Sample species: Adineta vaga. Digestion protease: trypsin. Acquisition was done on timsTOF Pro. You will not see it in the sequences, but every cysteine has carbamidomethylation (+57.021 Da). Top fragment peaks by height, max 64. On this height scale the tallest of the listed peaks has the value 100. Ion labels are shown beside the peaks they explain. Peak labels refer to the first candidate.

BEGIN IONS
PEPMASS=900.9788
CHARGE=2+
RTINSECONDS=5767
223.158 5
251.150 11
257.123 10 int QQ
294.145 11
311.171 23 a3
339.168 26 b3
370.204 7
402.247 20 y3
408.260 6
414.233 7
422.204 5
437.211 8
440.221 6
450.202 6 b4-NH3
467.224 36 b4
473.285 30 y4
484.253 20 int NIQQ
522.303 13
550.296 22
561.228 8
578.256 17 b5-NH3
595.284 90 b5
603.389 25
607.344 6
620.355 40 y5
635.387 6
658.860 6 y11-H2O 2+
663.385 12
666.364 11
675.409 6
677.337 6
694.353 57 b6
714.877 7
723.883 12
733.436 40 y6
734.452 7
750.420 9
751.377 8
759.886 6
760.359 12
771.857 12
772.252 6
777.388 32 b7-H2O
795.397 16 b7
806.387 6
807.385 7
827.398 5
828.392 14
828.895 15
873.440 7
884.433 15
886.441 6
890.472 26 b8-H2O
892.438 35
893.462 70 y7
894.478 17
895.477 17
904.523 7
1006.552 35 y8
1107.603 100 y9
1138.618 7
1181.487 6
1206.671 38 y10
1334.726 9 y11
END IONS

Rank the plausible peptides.
[Gln->pyro-Glu]-QNIQQVTLCIFALNR 0.99

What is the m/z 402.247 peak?
The signal at m/z 402.247 corresponds to y3, namely the last 3 residues (LNR), charge 1+.

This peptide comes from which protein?
Calponin-homology (CH) domain-containing protein (EDS130_LOCUS19563, A0A814NJ79, Adineta ricciae), residues 105 to 119 (not unique: other genes encoding it, 3).

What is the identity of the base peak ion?
m/z 1107.603: y9, the last 9 residues (TLCIFALNR), charge 1+.